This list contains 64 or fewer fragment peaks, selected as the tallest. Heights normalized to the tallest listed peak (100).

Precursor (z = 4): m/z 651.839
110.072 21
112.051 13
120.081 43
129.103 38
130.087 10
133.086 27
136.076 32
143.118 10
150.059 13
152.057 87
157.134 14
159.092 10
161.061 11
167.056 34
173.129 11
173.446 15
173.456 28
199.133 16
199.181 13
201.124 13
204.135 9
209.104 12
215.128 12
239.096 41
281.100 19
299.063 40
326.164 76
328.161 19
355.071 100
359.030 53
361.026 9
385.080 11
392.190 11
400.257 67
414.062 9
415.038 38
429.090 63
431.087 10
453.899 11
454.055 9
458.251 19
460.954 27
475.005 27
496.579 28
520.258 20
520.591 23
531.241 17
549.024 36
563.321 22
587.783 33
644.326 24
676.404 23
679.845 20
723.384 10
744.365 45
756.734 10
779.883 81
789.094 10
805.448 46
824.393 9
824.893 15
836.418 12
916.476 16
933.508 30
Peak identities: y4 400.257; y5 563.321; y6 676.404; y7 805.448; y8 933.508; b2 209.104; b9++ 531.241; b10++ 587.783; b10+++ 392.190; b11++ 644.326; b12++ 679.845; b13++ 744.365; b13+++ 496.579; b14++ 779.883; b14+++ 520.258; b15++ 836.418; y1-H2O 129.103; y1-NH3 130.087; y8-NH3 916.476; y8-H2O++ 458.251; H immonium 110.072; F immonium 120.081; Y immonium 136.076; W immonium 159.092; b14+++ iso1 520.591
Best candidate: HAFWHSSAHLLAEALQELYPGVK
Est. probability: 99%
Not ruled out: none
Molecular formula: C122H178N32O32 | Calculated mass: 2603.3285 Da | Matched intensity: 42% | Bonds covered: 12 of 22 | Measured neutral mass: 2603.327 Da

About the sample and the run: Digestion: trypsin. The instrument was Orbitrap Fusion Lumos, and the fragmentation method was HCD.